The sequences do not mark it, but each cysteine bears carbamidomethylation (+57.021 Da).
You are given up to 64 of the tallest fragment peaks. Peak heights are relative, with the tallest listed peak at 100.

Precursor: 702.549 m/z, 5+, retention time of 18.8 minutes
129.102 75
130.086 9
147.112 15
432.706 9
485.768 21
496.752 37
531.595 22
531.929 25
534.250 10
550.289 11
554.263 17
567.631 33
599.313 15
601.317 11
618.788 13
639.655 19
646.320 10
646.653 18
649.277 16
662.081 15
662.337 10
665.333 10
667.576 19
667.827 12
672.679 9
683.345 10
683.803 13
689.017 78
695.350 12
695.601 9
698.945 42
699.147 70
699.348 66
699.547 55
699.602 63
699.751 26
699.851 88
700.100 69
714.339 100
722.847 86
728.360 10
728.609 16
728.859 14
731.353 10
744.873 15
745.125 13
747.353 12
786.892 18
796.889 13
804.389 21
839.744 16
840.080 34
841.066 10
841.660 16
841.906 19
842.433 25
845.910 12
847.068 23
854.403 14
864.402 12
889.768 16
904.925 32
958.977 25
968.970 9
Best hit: ARIEEDKKETEDKKTDVKEEDKSKDNSGEK
ID confidence: confident
Modifications: none | Formula: C143H242N42O60 | Calculated mass: 3507.7176 Da | Explained intensity: 71% | Protein match: Histone deacetylase 2 (HDAC2, Q92769) | Residues: 445-474 | Protein's organism: Homo sapiens | Measured neutral mass: 3507.709 Da | Order not fixed by the main ion series: A1-E5, T10-E11, K18-E19, S23-K24, N26-E29
What each peak is: 129.102 y1-H2O, 130.086 y1-NH3, 147.112 y1, 432.706 y8(2+), 485.768 b8(2+), 496.752 y9(2+), 531.595 y14(3+), 531.929 y14(3+) iso1, 534.250 y5, 550.289 b9(2+), 554.263 y10(2+), 567.631 b14(3+), 599.313 b5, 601.317 b15(3+), 618.788 y11(2+), 639.655 b16(3+), 646.320 y17(3+), 646.653 y17(3+) iso1, 649.277 y6, 665.333 b11(2+), 672.679 b17(3+), 689.017 y18(3+), 698.945 precursor-H2O(5+), 699.147 precursor-NH3(5+), 699.348 precursor-NH3(5+) iso1, 699.547 precursor-NH3(5+) iso2, 699.751 precursor-NH3(5+) iso3, 714.339 b6, 722.847 b12(2+), 747.353 y13(2+), 786.892 b13(2+), 796.889 y14(2+), 839.744 b21(3+), 840.080 b21(3+) iso1, 842.433 b7, 847.068 y22(3+), 854.403 y15(2+), 864.402 y8, 889.768 y23(3+), 904.925 y16(2+), 958.977 b16(2+), 968.970 y17(2+)

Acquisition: The biological material was derived from Homo sapiens. Proteolytic enzyme: trypsin. The peptide ions were fragmented by HCD.